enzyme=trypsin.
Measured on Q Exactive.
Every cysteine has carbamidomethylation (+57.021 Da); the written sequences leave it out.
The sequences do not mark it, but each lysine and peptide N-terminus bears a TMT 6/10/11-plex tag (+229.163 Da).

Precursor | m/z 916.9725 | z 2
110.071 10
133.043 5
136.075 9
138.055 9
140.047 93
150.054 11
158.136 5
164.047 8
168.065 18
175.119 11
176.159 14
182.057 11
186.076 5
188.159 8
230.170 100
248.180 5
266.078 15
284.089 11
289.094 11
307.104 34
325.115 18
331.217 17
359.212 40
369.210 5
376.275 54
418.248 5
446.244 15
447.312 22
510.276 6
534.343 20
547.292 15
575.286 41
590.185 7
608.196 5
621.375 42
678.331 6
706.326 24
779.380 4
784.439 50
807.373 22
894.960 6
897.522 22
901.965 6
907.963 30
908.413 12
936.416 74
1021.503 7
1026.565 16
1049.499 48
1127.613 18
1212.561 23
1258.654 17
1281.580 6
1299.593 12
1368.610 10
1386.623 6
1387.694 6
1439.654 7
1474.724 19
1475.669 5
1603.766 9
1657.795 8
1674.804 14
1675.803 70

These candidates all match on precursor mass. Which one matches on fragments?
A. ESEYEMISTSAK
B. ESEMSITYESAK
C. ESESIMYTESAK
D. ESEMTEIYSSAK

D: ESEMTEIYSSAK. Matched b and y ion counts: 11 for A, 13 for B, 11 for C and 21 for D.

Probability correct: 0.99
Fragment annotation: 136.075 -> Imm-Y | 230.170 -> whole tag | 331.217 -> a1 | 359.212 -> b1 | 376.275 -> y1 | 418.248 -> a2 | 446.244 -> b2 | 447.312 -> y2 | 534.343 -> y3 | 547.292 -> a3 | 575.286 -> b3 | 621.375 -> y4 | 678.331 -> a4 | 706.326 -> b4 | 779.380 -> a5 | 784.439 -> y5 | 807.373 -> b5 | 897.522 -> y6 | 907.963 -> precursor-H2O 2+ | 936.416 -> b6 | 1021.503 -> a7 | 1026.565 -> y7 | 1049.499 -> b7 | 1127.613 -> y8 | 1212.561 -> b8 | 1258.654 -> y9 | 1281.580 -> b9-H2O | 1299.593 -> b9 | 1368.610 -> b10-H2O | 1386.623 -> b10 | 1387.694 -> y10 | 1439.654 -> b11-H2O | 1474.724 -> y11